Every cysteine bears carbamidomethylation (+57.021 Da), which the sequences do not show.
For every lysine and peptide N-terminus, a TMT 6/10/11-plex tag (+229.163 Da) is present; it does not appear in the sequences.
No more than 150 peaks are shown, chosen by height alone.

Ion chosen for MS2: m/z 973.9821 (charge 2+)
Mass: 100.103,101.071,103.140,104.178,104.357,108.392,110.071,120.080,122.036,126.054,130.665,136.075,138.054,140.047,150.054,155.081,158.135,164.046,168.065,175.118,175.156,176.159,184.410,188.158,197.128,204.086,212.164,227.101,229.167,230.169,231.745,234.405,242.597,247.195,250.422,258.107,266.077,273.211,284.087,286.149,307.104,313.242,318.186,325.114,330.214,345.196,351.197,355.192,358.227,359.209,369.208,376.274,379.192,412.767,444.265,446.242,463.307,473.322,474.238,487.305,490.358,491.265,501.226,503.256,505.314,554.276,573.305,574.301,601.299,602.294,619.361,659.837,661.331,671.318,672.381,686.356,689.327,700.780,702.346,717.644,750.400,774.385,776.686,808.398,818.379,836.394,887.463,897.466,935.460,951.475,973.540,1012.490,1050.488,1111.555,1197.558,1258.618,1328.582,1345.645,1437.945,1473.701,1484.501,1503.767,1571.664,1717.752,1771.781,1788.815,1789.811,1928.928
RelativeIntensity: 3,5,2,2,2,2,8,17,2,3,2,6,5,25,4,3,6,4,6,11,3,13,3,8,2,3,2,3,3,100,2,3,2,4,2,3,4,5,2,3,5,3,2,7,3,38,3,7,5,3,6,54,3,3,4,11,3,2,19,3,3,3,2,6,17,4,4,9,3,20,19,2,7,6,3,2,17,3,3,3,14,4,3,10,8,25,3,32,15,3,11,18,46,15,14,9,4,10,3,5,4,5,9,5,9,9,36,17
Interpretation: DEQSFVDFMNEK - 0.99
Modified residues: only the fixed ones
Theoretical neutral mass: 1945.9497 Da
Matched intensity: 61%
Bond coverage: 11 of 11
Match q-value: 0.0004
Protein match: protein disulfide-isomerase (NEMVEDRAFT_v1g239368, A7RMG9)
Position in protein: 236-247
Species: Nematostella vectensis
Measured neutral mass: 1945.950 Da
Identified fragments: imm Q (101.07); imm F (120.08); whole tag (230.17); int. EQ (258.11); b1 (345.20); y1 (376.27); a2 (446.24); b2 (474.24); y2-H2O (487.31); y2 (505.31); a3 (574.30); b3 (602.29); y3 (619.36); a4 (661.33); b4-H2O (671.32); b4 (689.33); y4 (750.40); a5 (808.40); b5-H2O (818.38); b5 (836.39); y5 (897.47); b6 (935.46); y6 (1012.49); b7 (1050.49); y7 (1111.56); b8 (1197.56); y8 (1258.62); b9 (1328.58); y9 (1345.65); y10 (1473.70); b11 (1571.66)

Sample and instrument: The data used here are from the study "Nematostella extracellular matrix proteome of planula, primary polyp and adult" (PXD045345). The origin of the sample is Nematostella vectensis. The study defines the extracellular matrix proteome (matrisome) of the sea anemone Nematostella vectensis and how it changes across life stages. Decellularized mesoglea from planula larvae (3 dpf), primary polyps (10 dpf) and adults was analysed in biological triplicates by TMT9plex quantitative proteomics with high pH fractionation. Experimental condition: material: decellularized mesoglea (extracellular matrix). Proteins were subjected to digestion with trypsin. What were the spectra measured on? Q Exactive.